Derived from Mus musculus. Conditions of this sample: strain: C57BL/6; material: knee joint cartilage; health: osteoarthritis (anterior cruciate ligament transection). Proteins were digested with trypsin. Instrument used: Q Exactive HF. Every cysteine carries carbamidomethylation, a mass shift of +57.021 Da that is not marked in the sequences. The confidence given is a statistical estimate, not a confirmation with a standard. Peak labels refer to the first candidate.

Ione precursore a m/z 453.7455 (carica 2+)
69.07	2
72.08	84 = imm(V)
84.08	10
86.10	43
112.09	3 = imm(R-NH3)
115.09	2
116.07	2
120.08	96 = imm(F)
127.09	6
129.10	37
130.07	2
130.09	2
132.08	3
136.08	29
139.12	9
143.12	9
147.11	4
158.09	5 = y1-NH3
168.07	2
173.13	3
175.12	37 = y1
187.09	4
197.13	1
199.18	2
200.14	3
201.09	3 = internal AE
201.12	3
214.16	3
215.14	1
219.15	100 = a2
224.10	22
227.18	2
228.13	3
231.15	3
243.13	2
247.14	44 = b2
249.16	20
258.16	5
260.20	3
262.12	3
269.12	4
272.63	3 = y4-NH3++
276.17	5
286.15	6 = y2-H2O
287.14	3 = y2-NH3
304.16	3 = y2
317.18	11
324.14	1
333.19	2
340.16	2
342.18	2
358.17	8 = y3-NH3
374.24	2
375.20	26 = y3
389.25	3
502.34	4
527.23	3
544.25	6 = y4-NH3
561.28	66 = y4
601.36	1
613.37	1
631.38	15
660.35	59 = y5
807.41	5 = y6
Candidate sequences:
#1 VFVWAER [almost certain]
Mods: none | Intensity explained: 64% | Bond coverage: 6 of 6 | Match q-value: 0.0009 | Order not fixed by the main ion series: none